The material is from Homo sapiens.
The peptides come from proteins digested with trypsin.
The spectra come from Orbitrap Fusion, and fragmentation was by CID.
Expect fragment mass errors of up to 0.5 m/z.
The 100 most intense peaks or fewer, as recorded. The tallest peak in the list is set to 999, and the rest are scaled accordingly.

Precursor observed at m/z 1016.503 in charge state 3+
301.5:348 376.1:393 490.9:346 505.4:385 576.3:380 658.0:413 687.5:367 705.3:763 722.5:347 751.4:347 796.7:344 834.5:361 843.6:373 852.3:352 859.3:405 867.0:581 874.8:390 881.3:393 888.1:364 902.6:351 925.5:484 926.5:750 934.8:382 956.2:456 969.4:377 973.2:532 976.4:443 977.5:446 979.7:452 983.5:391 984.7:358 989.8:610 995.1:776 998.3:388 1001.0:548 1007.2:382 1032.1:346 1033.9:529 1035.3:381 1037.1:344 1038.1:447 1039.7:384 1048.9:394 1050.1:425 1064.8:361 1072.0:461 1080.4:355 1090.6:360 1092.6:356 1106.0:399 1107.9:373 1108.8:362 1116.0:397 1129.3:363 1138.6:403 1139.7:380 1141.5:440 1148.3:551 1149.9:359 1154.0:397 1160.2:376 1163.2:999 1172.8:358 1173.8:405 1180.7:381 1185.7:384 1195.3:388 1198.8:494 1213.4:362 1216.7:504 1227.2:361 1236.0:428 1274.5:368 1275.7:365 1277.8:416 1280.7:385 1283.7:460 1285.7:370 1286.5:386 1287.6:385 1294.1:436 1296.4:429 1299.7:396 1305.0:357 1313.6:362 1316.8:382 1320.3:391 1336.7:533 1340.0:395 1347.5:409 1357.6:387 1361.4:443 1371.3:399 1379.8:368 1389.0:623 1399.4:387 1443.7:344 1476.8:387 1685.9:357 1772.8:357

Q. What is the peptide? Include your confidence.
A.
1. SC[Carbamidomethyl]FEYTANPAGYNPSISIVGTLEAEK[TMT6plex] [0.99]

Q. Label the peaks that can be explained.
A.
376.1: y1
505.4: y2
576.3: y3
705.3: y4
976.4: y7
925.5: y15++
989.8: y17++
1038.1: y18++
859.3: b7
973.2: b8
1141.5: b10
1361.4: b12
1772.8: b16
1064.8: b20++
1336.7: b25++

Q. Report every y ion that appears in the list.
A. y1, y2, y3, y4, y7, y15, y17 and y18.